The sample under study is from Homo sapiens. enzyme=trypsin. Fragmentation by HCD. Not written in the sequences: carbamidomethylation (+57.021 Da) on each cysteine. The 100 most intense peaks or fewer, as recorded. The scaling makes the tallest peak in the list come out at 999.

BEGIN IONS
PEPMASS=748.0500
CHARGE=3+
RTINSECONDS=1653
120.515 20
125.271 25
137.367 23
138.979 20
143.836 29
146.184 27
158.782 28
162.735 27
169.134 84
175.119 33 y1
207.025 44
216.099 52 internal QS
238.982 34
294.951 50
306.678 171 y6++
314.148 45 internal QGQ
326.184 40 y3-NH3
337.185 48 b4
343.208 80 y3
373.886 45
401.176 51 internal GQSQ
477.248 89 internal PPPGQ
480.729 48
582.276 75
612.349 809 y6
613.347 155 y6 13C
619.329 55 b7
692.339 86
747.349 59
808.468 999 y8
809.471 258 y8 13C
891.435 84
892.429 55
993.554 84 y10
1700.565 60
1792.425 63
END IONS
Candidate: AAPPPGQSQAQSQGQPVPTAPAR with an M+1 precursor
Conf.: 0.60
Other possibilities: AAPPPGQSQAQ(+0.98)SQGQPVPTAPAR - 0.10; AAPPPGQSQAQSQ(+0.98)GQPVPTAPAR - 0.10; AAPPPGQSQ(+0.98)AQSQGQPVPTAPAR - 0.10
Protein: SWI/SNF-related matrix-associated actin-dependent regulator of chromatin subfamily D member 3 (SMARCD3, Q6STE5); Position in protein: 72-94; Species: Homo sapiens